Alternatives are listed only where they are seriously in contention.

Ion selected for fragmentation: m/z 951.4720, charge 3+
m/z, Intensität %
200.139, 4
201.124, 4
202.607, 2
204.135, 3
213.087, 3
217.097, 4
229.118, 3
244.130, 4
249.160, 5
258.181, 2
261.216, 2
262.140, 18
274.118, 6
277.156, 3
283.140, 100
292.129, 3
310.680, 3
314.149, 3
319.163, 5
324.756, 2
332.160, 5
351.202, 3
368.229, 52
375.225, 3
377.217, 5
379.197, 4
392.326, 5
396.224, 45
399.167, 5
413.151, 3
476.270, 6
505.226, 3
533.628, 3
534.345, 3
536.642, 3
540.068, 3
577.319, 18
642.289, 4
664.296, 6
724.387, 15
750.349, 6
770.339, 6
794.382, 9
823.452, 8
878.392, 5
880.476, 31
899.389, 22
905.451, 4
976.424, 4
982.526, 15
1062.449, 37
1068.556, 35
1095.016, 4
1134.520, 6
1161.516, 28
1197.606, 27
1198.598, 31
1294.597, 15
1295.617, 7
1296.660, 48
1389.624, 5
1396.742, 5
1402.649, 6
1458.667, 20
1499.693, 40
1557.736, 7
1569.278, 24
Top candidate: PANIPWDKDGAEYVVESTGVFTTIDK - secure, 99%
Mods: none
Calculated mass: 2851.3916 Da
Cleavages seen: 14 of 25
Measured neutral mass: 2851.394 Da
Order not shown by the fragments: P1-N3, P5-D7, K8-E12, Y13-V14, S17-T18, D25-K26
Assigned peaks: 201.124 = int VE-CO; 229.118 = int VE; 244.130 = y2-H2O; 262.140 = y2; 283.140 = b3; 368.229 = a4; 375.225 = y3; 379.197 = b4-NH3; 396.224 = b4; 399.167 = int PWD; 476.270 = y4; 577.319 = y5; 642.289 = int PWDKD; 724.387 = y6; 794.382 = b7; 823.452 = y7; 880.476 = y8; 905.451 = b8-NH3; 1068.556 = y10; 1197.606 = y11; 1294.597 = b12; 1296.660 = y12

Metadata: The biological material was derived from Schistosoma mansoni. Experimental condition: material: esophageal fragment; time: adult, 45 days after mouse infection. Cleavage enzyme: trypsin.